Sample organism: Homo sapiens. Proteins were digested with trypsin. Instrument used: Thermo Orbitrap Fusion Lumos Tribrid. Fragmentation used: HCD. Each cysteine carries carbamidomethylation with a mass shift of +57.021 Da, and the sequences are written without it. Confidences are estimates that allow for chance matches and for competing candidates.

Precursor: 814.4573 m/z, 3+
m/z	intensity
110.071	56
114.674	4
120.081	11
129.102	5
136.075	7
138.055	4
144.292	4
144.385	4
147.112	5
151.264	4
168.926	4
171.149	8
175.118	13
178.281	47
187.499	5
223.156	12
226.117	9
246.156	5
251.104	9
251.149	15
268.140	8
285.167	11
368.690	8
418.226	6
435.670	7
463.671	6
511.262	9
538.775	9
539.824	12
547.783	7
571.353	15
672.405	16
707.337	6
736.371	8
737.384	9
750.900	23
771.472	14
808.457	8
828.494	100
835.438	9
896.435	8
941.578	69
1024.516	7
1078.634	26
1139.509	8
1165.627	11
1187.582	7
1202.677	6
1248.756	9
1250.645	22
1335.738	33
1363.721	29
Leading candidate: QRPEPQVTGTVGLHLGVTPSVIR
How sure: 0.99
Error: -2.0 ppm
Backbone bonds with an ion: 14 of 22
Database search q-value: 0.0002
From protein: Tripeptidyl-peptidase 1 (TPP1, O14773)
Position in protein: 184-206
Organism: Homo sapiens
Residues the ladder does not order: Q1-R2, P3-E4, P5-Q6, T8-T10, P19-I22
Peak assignments:
m/z 110.071: imm(H)
m/z 175.118: y1
m/z 223.156: int. LH-CO
m/z 226.117: int. PQ
m/z 251.149: int. LH
m/z 268.140: b2-NH3
m/z 285.167: b2
m/z 368.690: b6²⁺
m/z 418.226: b7²⁺
m/z 511.262: b4
m/z 538.775: b10-H2O²⁺
m/z 539.824: y10²⁺
m/z 547.783: b10²⁺
m/z 571.353: y5
m/z 672.405: y6
m/z 736.371: b6
m/z 750.900: b14²⁺
m/z 771.472: y7
m/z 808.457: parent-H2O³⁺
m/z 828.494: y8
m/z 835.438: b7
m/z 941.578: y9
m/z 1078.634: y10
m/z 1248.756: y12
m/z 1250.645: b12
m/z 1335.738: a13
m/z 1363.721: b13